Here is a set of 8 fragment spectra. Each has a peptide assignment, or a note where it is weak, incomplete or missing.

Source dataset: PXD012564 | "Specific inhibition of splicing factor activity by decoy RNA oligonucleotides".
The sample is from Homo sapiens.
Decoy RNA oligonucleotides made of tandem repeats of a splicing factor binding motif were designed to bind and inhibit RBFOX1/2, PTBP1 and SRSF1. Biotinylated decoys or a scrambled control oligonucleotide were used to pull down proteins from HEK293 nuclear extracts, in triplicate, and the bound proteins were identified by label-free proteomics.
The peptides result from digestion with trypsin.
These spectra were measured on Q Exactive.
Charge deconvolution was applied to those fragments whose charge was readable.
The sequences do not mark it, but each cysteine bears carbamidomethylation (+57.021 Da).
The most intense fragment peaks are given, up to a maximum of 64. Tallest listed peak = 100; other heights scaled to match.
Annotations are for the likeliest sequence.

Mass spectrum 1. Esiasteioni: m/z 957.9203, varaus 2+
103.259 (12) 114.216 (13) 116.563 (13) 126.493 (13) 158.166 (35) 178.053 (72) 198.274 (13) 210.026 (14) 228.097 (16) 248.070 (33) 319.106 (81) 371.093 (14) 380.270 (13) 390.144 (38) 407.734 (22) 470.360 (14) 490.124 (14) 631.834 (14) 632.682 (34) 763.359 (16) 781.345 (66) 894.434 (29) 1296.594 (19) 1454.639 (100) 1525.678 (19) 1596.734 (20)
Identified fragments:
y7 781.345
y8 894.434
y11 1296.594
y13 1454.639
y14 1525.678
y14^2 763.359
y15 1596.734
b2 248.070
b3 319.106
b4 390.144
Putative peptide: SCAAAGTECLISGW(+31.99)GNTK
Estimated confidence: very low

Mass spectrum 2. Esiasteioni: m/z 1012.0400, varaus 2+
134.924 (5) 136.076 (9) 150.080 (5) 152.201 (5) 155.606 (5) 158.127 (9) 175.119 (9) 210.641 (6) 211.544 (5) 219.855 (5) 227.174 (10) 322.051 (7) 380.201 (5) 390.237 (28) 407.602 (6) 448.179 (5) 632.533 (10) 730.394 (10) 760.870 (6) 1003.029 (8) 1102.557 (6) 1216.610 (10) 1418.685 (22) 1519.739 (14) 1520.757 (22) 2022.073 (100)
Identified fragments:
y1 175.119
y6 730.394
y10 1102.557
y11 1216.610
y13 1418.685
y14 1519.739
b2 227.174
b3 390.237
imm(Y) 136.076
Putative peptide: LLYLTTTNESGVFITGHR isolated at M+1
Estimated confidence: fairly high

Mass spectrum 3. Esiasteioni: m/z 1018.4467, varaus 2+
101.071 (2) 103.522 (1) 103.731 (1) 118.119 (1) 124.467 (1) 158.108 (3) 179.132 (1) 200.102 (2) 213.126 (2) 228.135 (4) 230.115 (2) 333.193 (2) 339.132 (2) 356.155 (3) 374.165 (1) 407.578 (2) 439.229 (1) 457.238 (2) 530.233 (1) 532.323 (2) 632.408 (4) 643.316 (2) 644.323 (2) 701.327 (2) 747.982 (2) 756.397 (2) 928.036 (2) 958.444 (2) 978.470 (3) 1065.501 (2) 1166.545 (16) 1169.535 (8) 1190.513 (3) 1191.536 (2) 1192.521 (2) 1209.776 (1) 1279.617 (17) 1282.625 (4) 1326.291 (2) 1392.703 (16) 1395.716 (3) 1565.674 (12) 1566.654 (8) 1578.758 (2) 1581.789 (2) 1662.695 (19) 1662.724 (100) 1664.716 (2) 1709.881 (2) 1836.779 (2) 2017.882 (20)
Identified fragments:
y5 701.327
y7 958.444
y9 1190.513
y12 1565.674
y13 1662.724
y15 1836.779
b2 200.102
b4 374.165
b4-18 356.155
a1 101.071
Putative peptide: QASSPPDYTMAWAEYYR
Estimated confidence: medium

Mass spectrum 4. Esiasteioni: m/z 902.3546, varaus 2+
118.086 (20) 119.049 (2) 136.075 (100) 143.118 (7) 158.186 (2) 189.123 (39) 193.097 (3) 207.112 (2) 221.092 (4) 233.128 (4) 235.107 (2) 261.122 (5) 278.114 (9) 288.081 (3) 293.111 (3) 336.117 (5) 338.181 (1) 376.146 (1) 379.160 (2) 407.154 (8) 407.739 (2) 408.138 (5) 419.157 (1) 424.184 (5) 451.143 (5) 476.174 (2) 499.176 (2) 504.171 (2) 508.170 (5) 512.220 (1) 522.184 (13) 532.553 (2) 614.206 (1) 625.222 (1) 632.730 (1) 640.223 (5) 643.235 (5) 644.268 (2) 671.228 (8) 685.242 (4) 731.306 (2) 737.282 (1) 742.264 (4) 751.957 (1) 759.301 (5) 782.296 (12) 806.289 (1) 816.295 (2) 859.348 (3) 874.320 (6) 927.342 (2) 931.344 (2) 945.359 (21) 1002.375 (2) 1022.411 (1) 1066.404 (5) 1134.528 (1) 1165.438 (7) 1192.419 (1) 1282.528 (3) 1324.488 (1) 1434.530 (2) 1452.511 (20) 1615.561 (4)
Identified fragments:
y1 118.086
y2 189.123
y8 859.348
y9 1022.411
y11 1282.528
b3 278.114
b4 407.154
b5 522.184
b7 782.296
b8 945.359
b9 1002.375
b10 1165.438
b13 1452.511
b14 1615.561
b5-18 504.171
b8-18 927.342
b13-18 1434.530
a4 379.160
int(GY-28) 193.097
int(YA-28) 207.112
int(GY) 221.092
int(PY-28) 233.128
int(YA) 235.107
int(PY) 261.122
int(DDG) 288.081
int(YE) 293.111
int(GYD) 336.117
int(DPY) 376.146
int(YED) 408.138
int(PYY) 424.184
int(GYDD) 451.143
int(PYYGY) 644.268
int(PYYGYD) 759.301
imm(Y) 136.075
Putative peptide: GGYEDPYYGYDDGYAV
Estimated confidence: high

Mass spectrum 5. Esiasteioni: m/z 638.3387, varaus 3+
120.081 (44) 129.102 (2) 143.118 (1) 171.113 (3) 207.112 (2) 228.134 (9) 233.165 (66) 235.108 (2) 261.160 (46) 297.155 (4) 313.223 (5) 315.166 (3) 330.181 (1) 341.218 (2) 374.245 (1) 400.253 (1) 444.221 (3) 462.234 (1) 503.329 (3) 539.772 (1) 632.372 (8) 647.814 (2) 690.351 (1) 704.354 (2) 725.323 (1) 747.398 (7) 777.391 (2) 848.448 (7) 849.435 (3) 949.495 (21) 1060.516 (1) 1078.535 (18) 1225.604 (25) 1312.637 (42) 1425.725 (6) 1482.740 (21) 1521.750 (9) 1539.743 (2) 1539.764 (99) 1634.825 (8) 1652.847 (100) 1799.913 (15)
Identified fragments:
y8 949.495
y9 1078.535
y9^2 539.772
b2 228.134
b3 315.166
b4 462.234
b6 704.354
b11^2 647.814
y9-18 1060.516
b3-18 297.155
b4-18 444.221
imm(F) 120.081
Putative peptide: INSFLEKEGM(+15.99)EKIAER isolated at M+3
Estimated confidence: medium

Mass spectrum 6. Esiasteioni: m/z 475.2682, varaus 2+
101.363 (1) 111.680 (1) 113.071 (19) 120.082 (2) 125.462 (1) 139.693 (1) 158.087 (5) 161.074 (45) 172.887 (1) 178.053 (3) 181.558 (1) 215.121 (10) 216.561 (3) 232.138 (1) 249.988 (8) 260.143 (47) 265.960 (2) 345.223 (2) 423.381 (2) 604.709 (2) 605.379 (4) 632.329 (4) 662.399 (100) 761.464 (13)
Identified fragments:
y2 232.138
y3 345.223
y5 605.379
y6 662.399
y7 761.464
a2 161.074
a3 260.143
imm(F) 120.082
Putative peptide: GMVGFIIGR
Estimated confidence: high

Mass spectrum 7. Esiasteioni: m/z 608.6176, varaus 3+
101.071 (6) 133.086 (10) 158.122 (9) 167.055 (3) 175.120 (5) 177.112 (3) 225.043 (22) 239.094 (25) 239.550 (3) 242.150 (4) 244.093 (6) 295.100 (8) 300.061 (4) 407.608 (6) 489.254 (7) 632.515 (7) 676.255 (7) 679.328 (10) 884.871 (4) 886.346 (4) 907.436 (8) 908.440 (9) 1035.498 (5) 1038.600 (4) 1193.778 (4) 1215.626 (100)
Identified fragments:
y1 175.120
y3 489.254
y4 679.328
y6 907.436
y7 1035.498
b6 676.255
imm(Q) 101.071
y6 13C 908.440
Putative peptide: MTDQEAIQDLW(+3.99)QWR
Estimated confidence: low

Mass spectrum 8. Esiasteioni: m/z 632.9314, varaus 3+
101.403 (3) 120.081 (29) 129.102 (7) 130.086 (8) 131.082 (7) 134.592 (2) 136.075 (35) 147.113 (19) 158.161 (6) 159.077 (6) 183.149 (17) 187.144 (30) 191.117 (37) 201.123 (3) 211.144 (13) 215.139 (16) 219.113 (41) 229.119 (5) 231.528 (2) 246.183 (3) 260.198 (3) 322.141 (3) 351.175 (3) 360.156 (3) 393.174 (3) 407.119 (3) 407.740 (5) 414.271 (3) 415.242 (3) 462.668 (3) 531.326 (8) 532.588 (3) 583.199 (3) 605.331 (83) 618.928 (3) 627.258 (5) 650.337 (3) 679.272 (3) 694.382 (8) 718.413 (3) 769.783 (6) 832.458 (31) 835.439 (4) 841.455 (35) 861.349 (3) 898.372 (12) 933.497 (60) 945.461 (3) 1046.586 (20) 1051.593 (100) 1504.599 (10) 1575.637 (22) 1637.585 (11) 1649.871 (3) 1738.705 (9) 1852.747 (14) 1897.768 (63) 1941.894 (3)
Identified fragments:
y1 147.113
y2 260.198
y8 945.461
y11^2 679.272
y12 1504.599
y13 1575.637
y14 1738.705
y15^2 898.372
b2 159.077
b3 322.141
b4 393.174
b14 1637.585
y1-18 129.102
y1-17 130.086
y14-17^2 861.349
a2 131.082
prec-17^3 627.258
imm(F) 120.081
imm(Y) 136.075
Putative peptide: TGYAFVDCPDESWALK plus a calcium ion in place of two protons (+37.947 Da), site not determined
Estimated confidence: fairly high